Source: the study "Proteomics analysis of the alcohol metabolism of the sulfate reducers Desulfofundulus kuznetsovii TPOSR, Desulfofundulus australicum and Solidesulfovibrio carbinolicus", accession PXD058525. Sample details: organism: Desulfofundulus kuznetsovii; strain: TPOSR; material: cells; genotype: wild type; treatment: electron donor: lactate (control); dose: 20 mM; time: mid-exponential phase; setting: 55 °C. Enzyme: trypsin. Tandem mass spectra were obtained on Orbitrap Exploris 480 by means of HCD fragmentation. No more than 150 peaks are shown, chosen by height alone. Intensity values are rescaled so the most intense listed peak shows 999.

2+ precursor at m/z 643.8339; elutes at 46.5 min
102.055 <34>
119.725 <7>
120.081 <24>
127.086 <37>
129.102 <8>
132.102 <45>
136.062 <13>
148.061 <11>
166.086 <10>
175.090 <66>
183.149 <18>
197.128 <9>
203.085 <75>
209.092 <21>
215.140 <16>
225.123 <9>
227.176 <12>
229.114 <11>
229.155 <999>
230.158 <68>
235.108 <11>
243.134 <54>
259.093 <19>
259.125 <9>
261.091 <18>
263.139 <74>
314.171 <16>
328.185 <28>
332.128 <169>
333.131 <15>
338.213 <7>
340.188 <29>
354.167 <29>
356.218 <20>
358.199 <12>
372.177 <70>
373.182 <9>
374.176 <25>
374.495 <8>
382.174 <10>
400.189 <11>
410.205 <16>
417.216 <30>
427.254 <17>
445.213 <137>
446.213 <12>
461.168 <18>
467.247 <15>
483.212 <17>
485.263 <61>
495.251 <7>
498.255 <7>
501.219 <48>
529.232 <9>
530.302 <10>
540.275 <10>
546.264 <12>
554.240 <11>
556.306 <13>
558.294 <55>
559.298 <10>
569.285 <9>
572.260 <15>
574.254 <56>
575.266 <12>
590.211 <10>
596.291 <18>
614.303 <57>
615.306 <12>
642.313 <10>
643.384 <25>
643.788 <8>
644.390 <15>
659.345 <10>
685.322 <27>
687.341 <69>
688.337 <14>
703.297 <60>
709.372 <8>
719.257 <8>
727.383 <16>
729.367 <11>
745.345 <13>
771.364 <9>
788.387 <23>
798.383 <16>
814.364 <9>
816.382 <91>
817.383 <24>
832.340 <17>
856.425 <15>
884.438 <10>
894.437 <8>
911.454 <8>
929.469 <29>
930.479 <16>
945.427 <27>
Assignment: AMEIIEELEPL
ID confidence: 0.99
Calculated monoisotopic mass: 1285.6476 Da
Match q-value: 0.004
Precursor neutral mass: 1285.653 Da
Peptide ends: one end was not made by the enzyme
Matched peaks:
y1+	132.102
y2+	229.155
y3+	358.199
y6+	729.367
b2+	203.085
b3+	332.128
b4+	445.213
b5+	558.294
b6+	687.341
b7+	816.382
b8+	929.469
y3-H2O+	340.188
b8-H2O+	911.454
a2+	175.090
a4+	417.216
a5+	530.302
a6+	659.345
a7+	788.387
internal EI-CO	215.140
internal EI-H2O	225.123
internal II	227.176
internal EI	243.134
internal EE	259.093
internal ME	261.091
internal IEE-H2O	354.167
internal EII	356.218
internal IEE	372.177
internal MEI	374.176
internal EIIE	485.263
internal EELE	501.219
Imm-E	102.055
y2+ M+1	230.158
b3+ M+1	333.131
internal IEE M+1	373.182
b4+ M+1	446.213
b5+ M+1	559.298
b7+ M+1	817.383
b8+ M+1	930.479